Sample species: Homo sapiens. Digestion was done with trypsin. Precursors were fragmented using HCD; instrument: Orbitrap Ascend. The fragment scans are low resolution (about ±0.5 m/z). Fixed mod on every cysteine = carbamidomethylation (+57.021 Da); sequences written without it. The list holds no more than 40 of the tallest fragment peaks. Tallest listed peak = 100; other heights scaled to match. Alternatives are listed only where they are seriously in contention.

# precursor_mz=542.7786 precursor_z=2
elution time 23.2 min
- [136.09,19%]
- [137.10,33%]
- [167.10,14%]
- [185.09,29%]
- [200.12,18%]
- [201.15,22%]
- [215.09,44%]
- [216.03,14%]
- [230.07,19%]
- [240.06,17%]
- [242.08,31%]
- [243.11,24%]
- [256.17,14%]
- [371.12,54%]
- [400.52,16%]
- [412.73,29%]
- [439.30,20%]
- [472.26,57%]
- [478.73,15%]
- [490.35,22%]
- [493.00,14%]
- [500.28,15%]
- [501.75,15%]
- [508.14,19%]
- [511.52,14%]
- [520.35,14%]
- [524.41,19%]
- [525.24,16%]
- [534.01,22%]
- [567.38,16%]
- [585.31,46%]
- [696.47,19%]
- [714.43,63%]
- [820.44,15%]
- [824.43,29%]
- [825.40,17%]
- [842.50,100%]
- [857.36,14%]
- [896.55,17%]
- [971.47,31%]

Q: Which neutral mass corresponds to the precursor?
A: It is 1083.543 Da, since (m/z − 1.00728) × 2 gives that value.

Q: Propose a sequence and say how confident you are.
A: LEQELTEGR[Label:13C(6)15N(4)]
Confidence: 0.99
Competing matches: none in contention

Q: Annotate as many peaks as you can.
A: [(185.09, "y1"), (242.08, "y2"), (472.26, "y4"), (585.31, "y5"), (714.43, "y6"), (842.50, "y7"), (971.47, "y8"), (500.28, "b4"), (167.10, "y1-H2O"), (567.38, "y5-H2O"), (824.43, "y7-H2O"), (215.09, "a2"), (371.12, "y3 or b3"), (696.47, "b6-H2O or y6-H2O"), (534.01, "prec-H2O++")]

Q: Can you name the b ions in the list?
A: b4.

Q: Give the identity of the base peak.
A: m/z 842.50 corresponds to y7, i.e. the last 7 residues (QELTEGR), charge 1+.

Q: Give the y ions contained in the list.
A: y1, y2, y4, y5, y6, y7 and y8.

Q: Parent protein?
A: Tripartite motif-containing protein 26 (TRIM26, Q12899), residues 213 to 221.